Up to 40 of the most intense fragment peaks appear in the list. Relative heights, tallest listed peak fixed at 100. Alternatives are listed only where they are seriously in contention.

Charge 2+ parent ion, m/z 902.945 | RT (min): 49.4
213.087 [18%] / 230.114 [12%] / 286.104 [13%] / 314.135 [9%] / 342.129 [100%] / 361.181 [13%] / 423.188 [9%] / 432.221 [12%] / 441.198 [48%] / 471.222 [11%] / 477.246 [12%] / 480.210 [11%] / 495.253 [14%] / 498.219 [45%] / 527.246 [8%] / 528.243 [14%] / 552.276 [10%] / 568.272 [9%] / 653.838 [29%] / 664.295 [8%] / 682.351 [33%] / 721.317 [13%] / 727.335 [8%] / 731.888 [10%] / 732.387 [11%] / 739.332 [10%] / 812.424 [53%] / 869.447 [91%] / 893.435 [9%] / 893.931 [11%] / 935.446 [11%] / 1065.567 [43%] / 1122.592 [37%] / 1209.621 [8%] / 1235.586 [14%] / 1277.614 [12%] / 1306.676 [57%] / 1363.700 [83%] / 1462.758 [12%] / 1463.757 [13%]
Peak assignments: y2 230.11; y6 528.24; y9 727.34; b5 471.22; y2-NH3 213.09; b6-H2O 552.28
Leading candidate: GENGIVGPTGPVGAAGPSGPN (0.75)

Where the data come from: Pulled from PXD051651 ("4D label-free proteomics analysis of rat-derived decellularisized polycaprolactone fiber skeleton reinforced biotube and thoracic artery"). The sample is from Rattus norvegicus. Sample conditions: material: decellularized polycaprolactone fiber reinforced biotube. Proteins were proteolysed with trypsin. The peptide ions were fragmented by HCD; the mass spectrometer was Orbitrap Fusion.